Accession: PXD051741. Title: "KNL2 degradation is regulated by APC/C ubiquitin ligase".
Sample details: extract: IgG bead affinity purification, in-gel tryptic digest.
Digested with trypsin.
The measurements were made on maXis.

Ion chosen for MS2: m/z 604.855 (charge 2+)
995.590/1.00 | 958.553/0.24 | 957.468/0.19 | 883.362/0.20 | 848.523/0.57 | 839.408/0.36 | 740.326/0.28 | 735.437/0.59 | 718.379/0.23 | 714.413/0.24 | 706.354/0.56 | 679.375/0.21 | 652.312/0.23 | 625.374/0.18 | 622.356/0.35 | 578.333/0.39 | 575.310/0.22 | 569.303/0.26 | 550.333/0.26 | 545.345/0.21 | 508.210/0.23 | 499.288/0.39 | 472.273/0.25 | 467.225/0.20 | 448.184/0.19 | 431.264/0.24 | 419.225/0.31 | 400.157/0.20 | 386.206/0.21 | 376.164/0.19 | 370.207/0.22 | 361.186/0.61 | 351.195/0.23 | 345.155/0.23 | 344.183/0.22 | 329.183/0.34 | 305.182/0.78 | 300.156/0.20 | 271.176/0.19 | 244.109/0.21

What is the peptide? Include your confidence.
NVFLLGFISAK - 0.99

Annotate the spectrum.
y3 (305.182), y6 (622.356), y7 (735.437), y8 (848.523), y9 (995.590), b3 (361.186), int. FISA (419.225), int. FLLG (431.264)

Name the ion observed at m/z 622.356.
m/z 622.356 is assigned as y6, that is, the last 6 residues (GFISAK), charge 1+.

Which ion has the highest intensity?
Assignment for m/z 995.590: y9, i.e. the last 9 residues (FLLGFISAK), charge 1+.